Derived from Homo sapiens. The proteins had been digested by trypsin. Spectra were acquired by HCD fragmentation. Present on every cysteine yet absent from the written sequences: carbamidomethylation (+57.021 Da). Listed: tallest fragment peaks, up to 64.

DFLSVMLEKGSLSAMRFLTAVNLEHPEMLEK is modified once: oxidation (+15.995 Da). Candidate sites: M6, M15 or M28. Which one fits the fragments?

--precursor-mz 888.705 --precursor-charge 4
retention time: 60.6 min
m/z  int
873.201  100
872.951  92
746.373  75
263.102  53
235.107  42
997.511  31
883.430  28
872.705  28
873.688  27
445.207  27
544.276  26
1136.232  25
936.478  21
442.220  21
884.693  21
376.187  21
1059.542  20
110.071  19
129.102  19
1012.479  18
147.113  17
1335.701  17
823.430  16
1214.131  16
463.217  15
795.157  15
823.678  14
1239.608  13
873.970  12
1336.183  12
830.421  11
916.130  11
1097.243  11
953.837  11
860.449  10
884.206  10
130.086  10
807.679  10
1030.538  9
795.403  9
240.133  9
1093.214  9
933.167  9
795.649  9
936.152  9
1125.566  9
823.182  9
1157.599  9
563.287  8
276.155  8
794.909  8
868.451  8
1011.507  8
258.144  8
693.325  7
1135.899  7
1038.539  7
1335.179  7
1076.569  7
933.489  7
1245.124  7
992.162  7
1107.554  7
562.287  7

The ion evidence from y22 3+ at 830.421, y24 3+ at 916.130 and y25 3+ at 953.837 matches a modified M15 and not a modification on M6. y7 2+ at 442.220, y6 at 746.373 and y7 at 883.430: consistent with M15, not with M28. The answer is M15, corresponding to DFLSVMLEKGSLSAM(ox)RFLTAVNLEHPEMLEK.

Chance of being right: 0.98
Annotated peaks:
110.071	imm. H
129.102	y1-H2O
130.086	y1-NH3
147.113	y1
235.107	a2
258.144	y2-H2O
263.102	b2
276.155	y2
376.187	b3
442.220	y7 2+
445.207	b4-H2O
463.217	b4
544.276	b5-H2O
562.287	b5
563.287	y9 2+
693.325	b6
746.373	y6
794.909	y28 4+
795.157	y28 4+ M+1
795.403	y28 4+ M+2
795.649	y28 4+ M+3
823.182	y29 4+
823.430	y29 4+ M+1
823.678	y29 4+ M+2
830.421	y22 3+
872.705	precursor-CH4SO 4+
872.951	precursor-CH4SO 4+ M+1
873.201	precursor-CH4SO 4+ M+2
883.430	y7
884.206	precursor-H2O 4+
916.130	y24 3+
936.152	b25 3+
936.478	b25 3+ M+1
953.837	y25 3+
997.511	y26 3+
1011.507	b27 3+
1012.479	y8
1030.538	y27 3+
1059.542	y28 3+
1097.243	y29 3+
1107.554	b20 2+
1125.566	y9
1135.899	b30 3+
1136.232	b30 3+ M+1
1214.131	b22 2+
1239.608	y10
1245.124	y22 2+
1335.179	b24 2+